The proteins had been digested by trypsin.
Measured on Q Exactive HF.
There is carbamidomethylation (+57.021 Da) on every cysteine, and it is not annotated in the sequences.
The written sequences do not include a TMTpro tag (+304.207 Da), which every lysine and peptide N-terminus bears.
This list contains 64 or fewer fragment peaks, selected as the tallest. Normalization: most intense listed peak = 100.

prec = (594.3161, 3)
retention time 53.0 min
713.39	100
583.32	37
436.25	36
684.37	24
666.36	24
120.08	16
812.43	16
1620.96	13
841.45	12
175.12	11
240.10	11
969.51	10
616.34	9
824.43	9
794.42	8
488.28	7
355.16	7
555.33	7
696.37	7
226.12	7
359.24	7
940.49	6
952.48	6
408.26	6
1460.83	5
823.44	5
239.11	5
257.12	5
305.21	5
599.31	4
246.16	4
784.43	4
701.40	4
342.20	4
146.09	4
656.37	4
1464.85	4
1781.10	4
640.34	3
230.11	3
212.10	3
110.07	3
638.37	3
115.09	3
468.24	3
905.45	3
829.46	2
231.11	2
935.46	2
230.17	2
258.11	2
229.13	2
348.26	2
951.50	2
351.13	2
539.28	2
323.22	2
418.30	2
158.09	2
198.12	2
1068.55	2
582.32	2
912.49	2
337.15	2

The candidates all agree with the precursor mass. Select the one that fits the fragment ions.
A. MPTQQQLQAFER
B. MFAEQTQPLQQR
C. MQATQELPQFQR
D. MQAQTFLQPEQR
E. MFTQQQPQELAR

Answer E: MFTQQQPQELAR. Matching the b and y ions to the spectrum gives 3 for A, 3 for B, 2 for C, 2 for D and 14 for E.

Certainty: 99%
Labelled peaks: 120.08 -> F immonium, 158.09 -> y1-NH3, 175.12 -> y1, 198.12 -> internal QP-CO, 212.10 -> internal TQ-H2O, 226.12 -> internal QP, 229.13 -> y2-NH3, 230.11 -> internal TQ, 240.10 -> internal QE-H2O, 246.16 -> y2, 257.12 -> internal QQ, 258.11 -> internal QE, 305.21 -> cleaved tag, 337.15 -> internal PQE-H2O, 355.16 -> internal PQE, 359.24 -> y3, 408.26 -> a1, 436.25 -> b1, 468.24 -> internal PQEL, 488.28 -> y4, 539.28 -> internal PQELA, 555.33 -> a2, 583.32 -> b2, 599.31 -> y5-NH3, 616.34 -> y5, 656.37 -> a3, 666.36 -> b3-H2O, 684.37 -> b3, 696.37 -> y6-NH3, 713.39 -> y6, 784.43 -> a4, 794.42 -> b4-H2O, 812.43 -> b4, 823.44 -> y7-H2O, 824.43 -> y7-NH3, 841.45 -> y7, 912.49 -> a5, 940.49 -> b5, 951.50 -> y8-H2O, 952.48 -> y8-NH3, 969.51 -> y8, 1068.55 -> b6